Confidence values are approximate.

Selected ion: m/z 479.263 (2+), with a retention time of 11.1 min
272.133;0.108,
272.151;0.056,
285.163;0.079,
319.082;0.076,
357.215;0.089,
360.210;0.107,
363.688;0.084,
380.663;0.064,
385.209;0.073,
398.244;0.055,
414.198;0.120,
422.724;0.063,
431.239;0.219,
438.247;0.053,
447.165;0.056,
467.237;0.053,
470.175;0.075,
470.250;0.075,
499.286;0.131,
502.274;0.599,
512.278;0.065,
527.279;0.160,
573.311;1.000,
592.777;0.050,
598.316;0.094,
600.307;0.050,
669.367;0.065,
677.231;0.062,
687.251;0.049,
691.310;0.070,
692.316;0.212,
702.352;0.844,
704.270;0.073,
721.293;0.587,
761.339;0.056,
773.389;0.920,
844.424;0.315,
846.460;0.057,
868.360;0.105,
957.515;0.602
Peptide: LAAEAAAAGGR - very strong
Mods: none; Theoretical neutral mass: 956.5039 Da; Matched intensity: 71%; Protein: Calcineurin-like phosphoesterase domain-containing protein (CHLRE_17g718800v5, A0A2K3CQ45); Location: 121-131; Organism: Chlamydomonas reinhardtii; Measured neutral mass: 956.511 Da
Assigned peaks: 272.133 -> y3-NH3 | 357.215 -> a4 | 385.209 -> b4 | 414.198 -> y10-NH3++ | 422.724 -> y10++ | 431.239 -> y5 | 470.250 -> parent-H2O++ | 499.286 -> a6 | 502.274 -> y6 | 527.279 -> b6 | 573.311 -> y7 | 598.316 -> b7 | 669.367 -> b8 | 702.352 -> y8 | 773.389 -> y9 | 844.424 -> y10 | 957.515 -> parent

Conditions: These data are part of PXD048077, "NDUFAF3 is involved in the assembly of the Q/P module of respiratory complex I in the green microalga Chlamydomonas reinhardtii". Species sampled: Chlamydomonas reinhardtii. Sample conditions: material: purified mitochondria; extract: immunoprecipitation eluate. Digestion: trypsin. Source instrument: Q Exactive.